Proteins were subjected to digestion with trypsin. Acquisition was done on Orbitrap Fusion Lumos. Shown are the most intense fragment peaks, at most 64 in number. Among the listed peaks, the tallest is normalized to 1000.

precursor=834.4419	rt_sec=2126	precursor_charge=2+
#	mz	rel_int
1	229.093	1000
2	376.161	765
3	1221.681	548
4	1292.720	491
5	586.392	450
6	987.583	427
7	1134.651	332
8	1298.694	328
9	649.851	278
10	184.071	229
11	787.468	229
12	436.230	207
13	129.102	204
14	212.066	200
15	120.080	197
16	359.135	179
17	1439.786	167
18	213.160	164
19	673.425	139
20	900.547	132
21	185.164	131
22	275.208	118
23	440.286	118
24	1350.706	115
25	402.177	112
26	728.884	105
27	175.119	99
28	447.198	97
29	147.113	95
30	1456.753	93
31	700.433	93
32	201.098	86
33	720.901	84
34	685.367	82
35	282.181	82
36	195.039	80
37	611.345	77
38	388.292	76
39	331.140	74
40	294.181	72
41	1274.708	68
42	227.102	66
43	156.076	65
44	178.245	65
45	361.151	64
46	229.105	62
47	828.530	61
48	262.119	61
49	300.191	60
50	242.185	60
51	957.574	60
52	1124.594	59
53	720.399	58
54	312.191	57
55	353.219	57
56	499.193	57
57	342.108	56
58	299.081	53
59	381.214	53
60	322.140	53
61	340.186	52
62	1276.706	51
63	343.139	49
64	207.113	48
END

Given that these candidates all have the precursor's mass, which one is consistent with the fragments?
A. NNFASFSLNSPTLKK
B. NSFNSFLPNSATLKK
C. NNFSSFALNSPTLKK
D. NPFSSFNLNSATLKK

A, which is NNFASFSLNSPTLKK.

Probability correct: 99%
Ion assignments: 120.080 F immonium, 129.102 y1-H2O, 147.113 y1, 201.098 a2, 212.066 b2-NH3, 229.093 b2, 242.185 LK internal, 262.119 NF internal, 275.208 y2, 294.181 PTL-H2O internal, 312.191 PTL internal, 322.140 SFS internal, 359.135 b3-NH3, 376.161 b3, 388.292 y3, 440.286 PTLK internal, 447.198 b4, 586.392 y5, 611.345 y11++, 673.425 y6, 720.399 y13++, 720.901 y13++ M+1, 787.468 y7, 900.547 y8, 987.583 y9, 1134.651 y10, 1221.681 y11, 1274.708 y12-H2O, 1292.720 y12, 1439.786 y13